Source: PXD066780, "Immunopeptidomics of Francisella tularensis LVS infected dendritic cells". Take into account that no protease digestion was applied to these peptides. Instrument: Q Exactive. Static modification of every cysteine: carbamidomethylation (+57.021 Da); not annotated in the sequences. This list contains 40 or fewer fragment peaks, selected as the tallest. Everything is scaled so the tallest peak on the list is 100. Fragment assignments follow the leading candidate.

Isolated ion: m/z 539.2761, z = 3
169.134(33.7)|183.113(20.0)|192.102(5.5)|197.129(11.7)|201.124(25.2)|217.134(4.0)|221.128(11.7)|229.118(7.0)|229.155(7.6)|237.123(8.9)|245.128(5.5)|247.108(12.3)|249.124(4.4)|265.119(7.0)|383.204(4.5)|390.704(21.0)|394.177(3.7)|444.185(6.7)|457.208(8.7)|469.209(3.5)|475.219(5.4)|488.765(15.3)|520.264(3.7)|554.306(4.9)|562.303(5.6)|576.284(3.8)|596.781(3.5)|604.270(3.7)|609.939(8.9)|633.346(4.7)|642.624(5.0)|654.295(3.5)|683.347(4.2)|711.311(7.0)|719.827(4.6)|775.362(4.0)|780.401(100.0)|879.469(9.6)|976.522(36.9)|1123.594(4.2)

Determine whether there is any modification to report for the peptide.
No, none to report.

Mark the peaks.
ion	m/z
y(4)	554.31
y(5) +E	683.35
y(6) +P	780.40
y(6)++	390.70
y(7) +V	879.47
y(8) +P	976.52
y(8)++	488.77
y(9) +F	1123.59
y(9)++	562.30
b(2) +EV	229.12
b(4)-H2O	475.22
a(2)	201.12
int. PV-CO	169.13
int. PV	197.13
int. FP-CO	217.13
int. TF-CO	221.13
int. YT-CO	237.12
int. FP	245.13
int. YT-H2O	247.11
int. TF	249.12
int. YT	265.12
int. PER	383.20
int. PERH	520.26
int. PERHL	633.35

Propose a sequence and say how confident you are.
EVYTFPVPERHLE
Confidence: 0.99

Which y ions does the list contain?
y4, y5, y6, y7, y8 and y9.

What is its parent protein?
Cadherin-1 (Cdh1, P09803, Mus musculus), residues 37 to 49.